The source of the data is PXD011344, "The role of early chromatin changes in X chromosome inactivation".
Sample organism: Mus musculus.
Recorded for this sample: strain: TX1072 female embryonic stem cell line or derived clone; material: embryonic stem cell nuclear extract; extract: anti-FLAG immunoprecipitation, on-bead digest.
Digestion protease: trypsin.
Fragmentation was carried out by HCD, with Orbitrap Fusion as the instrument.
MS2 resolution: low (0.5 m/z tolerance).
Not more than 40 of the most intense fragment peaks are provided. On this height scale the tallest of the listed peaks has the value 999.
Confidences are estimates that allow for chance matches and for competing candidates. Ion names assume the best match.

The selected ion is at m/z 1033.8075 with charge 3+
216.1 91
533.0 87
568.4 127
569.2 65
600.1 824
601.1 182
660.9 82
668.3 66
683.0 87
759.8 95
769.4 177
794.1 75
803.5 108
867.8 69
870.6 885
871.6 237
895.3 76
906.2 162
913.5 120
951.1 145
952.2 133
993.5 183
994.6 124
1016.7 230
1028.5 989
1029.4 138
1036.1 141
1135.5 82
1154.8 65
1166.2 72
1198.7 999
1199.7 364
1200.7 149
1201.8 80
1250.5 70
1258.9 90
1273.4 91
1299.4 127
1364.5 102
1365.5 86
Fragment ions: 668.3 -> y6 | 769.4 -> y7 +T | 906.2 -> y8 +H | 993.5 -> y9 +S | 533.0 -> y10²⁺ +A | 1135.5 -> y11 +A | 568.4 -> y11²⁺ | 1250.5 -> y12 +D | 1364.5 -> y13 +N | 683.0 -> y13²⁺ | 895.3 -> y25³⁺ | 216.1 -> b2 +SQ | 1166.2 -> b23²⁺ | 759.8 -> b15-H2O²⁺ or b15-NH3²⁺ | 994.6 -> y9 isotope | 1365.5 -> y13 isotope
Candidates:
1. SQGGSSPLSRENSTFSINDAASHTSTMSSR | 90%
Mods: none; Elemental formula: C123H199N41O51S; Calculated mass: 3098.3959 Da; Intensity explained: 21%; Bonds covered: 10 of 29; Source protein: Signal-induced proliferation-associated 1-like protein 1 (Sipa1l1, Q8C0T5); Position in protein: 1379-1408; Measured neutral mass: 3098.401 Da; Order taken from the database: S1-Q2, G3-S5, S6-I17, S25-R30